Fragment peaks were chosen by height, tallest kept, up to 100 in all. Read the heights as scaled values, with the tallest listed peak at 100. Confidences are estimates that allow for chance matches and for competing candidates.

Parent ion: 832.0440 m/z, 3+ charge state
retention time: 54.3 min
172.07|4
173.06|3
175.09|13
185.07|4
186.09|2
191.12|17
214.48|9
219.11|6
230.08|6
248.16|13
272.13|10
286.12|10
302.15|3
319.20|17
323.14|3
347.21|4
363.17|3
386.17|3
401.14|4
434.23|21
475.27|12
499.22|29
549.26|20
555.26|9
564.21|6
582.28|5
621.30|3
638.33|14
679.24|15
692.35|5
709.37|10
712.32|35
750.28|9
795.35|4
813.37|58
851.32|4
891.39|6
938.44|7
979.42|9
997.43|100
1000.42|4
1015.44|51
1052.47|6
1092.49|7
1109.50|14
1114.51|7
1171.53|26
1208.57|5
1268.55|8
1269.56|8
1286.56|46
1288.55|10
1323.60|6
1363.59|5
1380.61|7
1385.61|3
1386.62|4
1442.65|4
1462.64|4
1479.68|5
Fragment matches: 172.07 (int NG), 173.06 (int DG), 186.09 (int AN), 191.12 (a2), 219.11 (b2), 230.08 (int ND), 248.16 (y2), 272.13 (int GVD), 302.15 (int VW[Oxidation]), 319.20 (y3), 347.21 (b3), 363.17 (int QYA), 386.17 (int DNGV), 401.14 (int NDNG), 434.23 (y4), 475.27 (b4), 499.22 (y8-H2O^2), 549.26 (y5), 555.26 (b10^2), 621.30 (b5-NH3), 638.33 (b5), 709.37 (b6), 712.32 (y6), 795.35 (y7-H2O), 813.37 (y7), 938.44 (b8), 997.43 (y8-H2O), 1015.44 (y8), 1092.49 (b10-NH3), 1109.50 (b10), 1114.51 (y9), 1171.53 (y10), 1208.57 (b11), 1268.55 (y11-H2O), 1269.56 (y11-H2O+i), 1286.56 (y11), 1323.60 (b12), 1363.59 (b13-NH3), 1380.61 (b13), 1442.65 (y13), 1479.68 (b14)
Plausible peptides: {"AFKQYANDNGVDGVW[Oxidation]TYDDATK": "90%"}
Formula: C110H156N28O39
Calculated mass: 2493.1084 Da
Explained intensity: 83%
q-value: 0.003
Species: Streptococcus sp.
Order not fixed by the main ion series: A1-F2, N7-D8, T21-K22

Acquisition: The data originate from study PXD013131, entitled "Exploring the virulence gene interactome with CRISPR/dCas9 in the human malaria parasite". Sample source (organism): Plasmodium falciparum 3D7. Conditions of this sample: strain: 3D7. The digestion used trypsin. The fragmentation method was HCD, and the measurements were made on Q Exactive HF-X.